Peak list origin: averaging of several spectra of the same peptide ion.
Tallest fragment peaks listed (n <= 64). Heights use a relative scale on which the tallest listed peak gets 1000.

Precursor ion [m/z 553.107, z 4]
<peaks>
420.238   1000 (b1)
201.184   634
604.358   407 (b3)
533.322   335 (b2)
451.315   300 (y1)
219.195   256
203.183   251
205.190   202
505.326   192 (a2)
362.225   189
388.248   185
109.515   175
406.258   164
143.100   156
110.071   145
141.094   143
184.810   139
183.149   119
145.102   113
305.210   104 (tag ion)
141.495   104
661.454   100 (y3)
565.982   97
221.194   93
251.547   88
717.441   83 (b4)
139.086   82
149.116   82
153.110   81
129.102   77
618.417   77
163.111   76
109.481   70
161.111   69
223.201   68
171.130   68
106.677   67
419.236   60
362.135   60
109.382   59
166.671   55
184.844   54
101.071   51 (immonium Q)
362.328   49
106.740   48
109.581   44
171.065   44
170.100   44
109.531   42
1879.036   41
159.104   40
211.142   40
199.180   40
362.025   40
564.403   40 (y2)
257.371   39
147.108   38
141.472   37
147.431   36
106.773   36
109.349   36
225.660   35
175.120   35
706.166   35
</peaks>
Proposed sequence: [iTRAQ8plex]-DIALITGQK[iTRAQ8plex]PIK[iTRAQ8plex]
ID confidence: firm
Share of listed intensity explained: 34% | Cleavages seen: 7 of 11

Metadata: Derived from Arabidopsis thaliana. Tandem mass spectra were obtained by HCD.